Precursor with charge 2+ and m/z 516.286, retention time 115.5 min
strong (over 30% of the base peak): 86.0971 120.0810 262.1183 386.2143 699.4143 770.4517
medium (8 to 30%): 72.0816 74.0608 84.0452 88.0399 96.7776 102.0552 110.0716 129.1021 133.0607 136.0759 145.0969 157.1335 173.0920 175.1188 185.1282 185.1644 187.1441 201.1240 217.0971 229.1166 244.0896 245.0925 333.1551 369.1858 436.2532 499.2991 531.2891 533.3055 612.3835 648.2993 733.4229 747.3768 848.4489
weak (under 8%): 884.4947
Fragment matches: 86.0971 (imm. L/I), 120.0810 (imm. F), 175.1188 (y1+), 201.1240 (SL internal), 245.0925 (b2-NH3+), 262.1183 (b2+), 333.1551 (b3+), 369.1858 (y3-NH3+), 386.2143 (y3+), 499.2991 (y4+), 612.3835 (y5+), 699.4143 (y6+), 770.4517 (y7+), 884.4947 (y8+)
Rank 1: FNASLIPNR
Estimated confidence: 99%
Runners-up: none found
Calculated monoisotopic mass: 1030.5560 Da
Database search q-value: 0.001
Residues the ladder does not order: P7-N8

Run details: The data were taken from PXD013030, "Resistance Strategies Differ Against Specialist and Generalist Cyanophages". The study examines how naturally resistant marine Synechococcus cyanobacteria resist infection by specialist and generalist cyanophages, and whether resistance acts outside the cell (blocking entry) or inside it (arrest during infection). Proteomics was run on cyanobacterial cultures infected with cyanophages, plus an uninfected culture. Recorded for this sample: organism: Synechococcus; treatment: cyanophage infection. Digestion was done with trypsin. Which instrument and fragmentation? Q Exactive and HCD.